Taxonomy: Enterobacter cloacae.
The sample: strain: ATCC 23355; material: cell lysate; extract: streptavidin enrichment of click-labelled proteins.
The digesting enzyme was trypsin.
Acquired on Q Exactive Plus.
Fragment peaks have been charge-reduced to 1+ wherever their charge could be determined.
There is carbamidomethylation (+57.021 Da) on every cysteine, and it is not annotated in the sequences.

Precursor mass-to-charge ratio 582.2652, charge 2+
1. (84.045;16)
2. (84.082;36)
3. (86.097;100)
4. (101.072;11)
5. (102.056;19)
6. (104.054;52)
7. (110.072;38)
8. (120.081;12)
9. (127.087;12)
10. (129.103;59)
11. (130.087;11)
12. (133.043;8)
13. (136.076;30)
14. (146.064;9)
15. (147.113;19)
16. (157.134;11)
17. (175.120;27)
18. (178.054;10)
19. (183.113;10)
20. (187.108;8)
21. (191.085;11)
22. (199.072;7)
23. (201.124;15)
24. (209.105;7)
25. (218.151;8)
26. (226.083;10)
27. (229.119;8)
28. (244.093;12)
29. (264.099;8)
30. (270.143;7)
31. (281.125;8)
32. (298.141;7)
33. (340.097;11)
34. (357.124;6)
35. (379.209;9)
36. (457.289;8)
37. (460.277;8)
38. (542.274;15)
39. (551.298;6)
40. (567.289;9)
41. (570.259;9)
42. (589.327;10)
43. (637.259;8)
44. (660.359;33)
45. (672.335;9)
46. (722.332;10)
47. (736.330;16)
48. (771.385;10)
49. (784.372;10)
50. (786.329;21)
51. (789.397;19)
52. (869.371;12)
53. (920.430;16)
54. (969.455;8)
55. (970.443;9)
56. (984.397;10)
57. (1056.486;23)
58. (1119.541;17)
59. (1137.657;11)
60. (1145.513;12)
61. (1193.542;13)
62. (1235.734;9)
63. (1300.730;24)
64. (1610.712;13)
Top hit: ENMEAEELAK [0.99]
PTMs: none
Chemical formula: C47H78N12O20S
Theoretical neutral mass: 1162.5176 Da
Share of listed intensity explained: 46%
Matched peaks:
1. (84.045;16) <immonium E-H2O>
2. (84.082;36) <immonium K-NH3>
3. (86.097;100) <immonium L/I>
4. (101.072;11) <unassigned>
5. (102.056;19) <a1+>
6. (104.054;52) <immonium M>
7. (110.072;38) <unassigned>
8. (120.081;12) <unassigned>
9. (127.087;12) <unassigned>
10. (129.103;59) <y1-H2O+>
11. (130.087;11) <y1-NH3+>
12. (133.043;8) <unassigned>
13. (136.076;30) <unassigned>
14. (146.064;9) <unassigned>
15. (147.113;19) <y1+>
16. (157.134;11) <unassigned>
17. (175.120;27) <unassigned>
18. (178.054;10) <unassigned>
19. (183.113;10) <unassigned>
20. (187.108;8) <unassigned>
21. (191.085;11) <unassigned>
22. (199.072;7) <unassigned>
23. (201.124;15) <y2-NH3+>
24. (209.105;7) <unassigned>
25. (218.151;8) <y2+>
26. (226.083;10) <b2-H2O+>
27. (229.119;8) <unassigned>
28. (244.093;12) <b2+>
29. (264.099;8) <unassigned>
30. (270.143;7) <unassigned>
31. (281.125;8) <unassigned>
32. (298.141;7) <unassigned>
33. (340.097;11) <unassigned>
34. (357.124;6) <b3-H2O+>
35. (379.209;9) <unassigned>
36. (457.289;8) <unassigned>
37. (460.277;8) <y4+>
38. (542.274;15) <unassigned>
39. (551.298;6) <unassigned>
40. (567.289;9) <unassigned>
41. (570.259;9) <unassigned>
42. (589.327;10) <y5+>
43. (637.259;8) <unassigned>
44. (660.359;33) <y6+>
45. (672.335;9) <unassigned>
46. (722.332;10) <unassigned>
47. (736.330;16) <unassigned>
48. (771.385;10) <y7-H2O+>
49. (784.372;10) <unassigned>
50. (786.329;21) <unassigned>
51. (789.397;19) <y7+>
52. (869.371;12) <unassigned>
53. (920.430;16) <y8+>
54. (969.455;8) <unassigned>
55. (970.443;9) <unassigned>
56. (984.397;10) <unassigned>
57. (1056.486;23) <unassigned>
58. (1119.541;17) <unassigned>
59. (1137.657;11) <unassigned>
60. (1145.513;12) <unassigned>
61. (1193.542;13) <unassigned>
62. (1235.734;9) <unassigned>
63. (1300.730;24) <unassigned>
64. (1610.712;13) <unassigned>